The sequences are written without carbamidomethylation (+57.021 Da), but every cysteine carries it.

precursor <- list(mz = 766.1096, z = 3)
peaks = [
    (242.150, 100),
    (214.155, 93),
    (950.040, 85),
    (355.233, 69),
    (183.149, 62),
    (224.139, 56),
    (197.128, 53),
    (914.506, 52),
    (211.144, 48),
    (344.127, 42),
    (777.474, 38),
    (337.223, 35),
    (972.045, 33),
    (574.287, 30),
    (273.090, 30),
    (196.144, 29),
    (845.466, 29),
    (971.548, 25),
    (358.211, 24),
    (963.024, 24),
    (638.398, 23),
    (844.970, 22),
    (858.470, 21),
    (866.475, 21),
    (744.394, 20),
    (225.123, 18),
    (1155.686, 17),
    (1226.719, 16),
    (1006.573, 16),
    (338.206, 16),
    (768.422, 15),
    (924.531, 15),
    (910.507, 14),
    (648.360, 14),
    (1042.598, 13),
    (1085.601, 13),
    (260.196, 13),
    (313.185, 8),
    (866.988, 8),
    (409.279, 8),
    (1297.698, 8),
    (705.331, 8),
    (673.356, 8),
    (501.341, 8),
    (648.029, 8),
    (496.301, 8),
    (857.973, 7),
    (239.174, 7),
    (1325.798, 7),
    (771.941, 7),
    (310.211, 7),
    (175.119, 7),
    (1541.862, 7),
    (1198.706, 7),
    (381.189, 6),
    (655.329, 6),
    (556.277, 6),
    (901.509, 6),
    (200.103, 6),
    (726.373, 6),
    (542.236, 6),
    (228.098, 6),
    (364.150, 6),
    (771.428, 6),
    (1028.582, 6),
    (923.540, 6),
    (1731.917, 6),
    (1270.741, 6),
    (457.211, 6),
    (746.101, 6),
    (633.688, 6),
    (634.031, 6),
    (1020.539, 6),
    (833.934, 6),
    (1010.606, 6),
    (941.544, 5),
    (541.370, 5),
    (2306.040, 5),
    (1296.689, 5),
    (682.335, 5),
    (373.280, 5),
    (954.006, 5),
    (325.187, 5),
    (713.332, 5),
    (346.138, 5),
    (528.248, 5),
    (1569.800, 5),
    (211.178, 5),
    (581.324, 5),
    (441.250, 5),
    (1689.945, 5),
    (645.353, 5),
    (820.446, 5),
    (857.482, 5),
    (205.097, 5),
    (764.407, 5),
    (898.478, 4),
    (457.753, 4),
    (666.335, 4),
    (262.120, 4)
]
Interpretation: (carb)-QLIPIFTDVALKFEHQLIK
Chance of being right: 0.98
Lower-ranked matches: none close
Modified residues: carbamylation on the N-terminus; Formula: C109H174N26O28; Calculated mass: 2295.2991 Da; Mass error: +3.4 ppm; Bond coverage: 14 of 18; Protein match: General transcription factor 3C polypeptide 4 (GTF3C4, Q9UKN8); Location: 449-467; Species: Homo sapiens; Measured neutral mass: 2295.307 Da; Order not fixed by the main ion series: Q1-L2, T7-D8, F13-E14, I18-K19
Assigned peaks:
950.040: y16(2+)
914.506: y7
845.466: y14(2+) 13C
638.398: y5
844.970: y14(2+)
1155.686: y9
1226.719: y10
1006.573: y17(2+)
1042.598: y8
260.196: y2
501.341: y4
1325.798: y11
1541.862: y13
901.509: y15(2+)
771.428: y13(2+)
373.280: y3
954.006: b16-NH3(2+)
898.478: b15(2+)
457.753: y7(2+)

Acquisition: The sample is from Homo sapiens. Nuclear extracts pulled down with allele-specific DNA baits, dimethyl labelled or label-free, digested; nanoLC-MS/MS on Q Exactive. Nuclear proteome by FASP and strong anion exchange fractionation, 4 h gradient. Sample details: strain: LoVo. Digestion: trypsin. Fragmentation technique: HCD.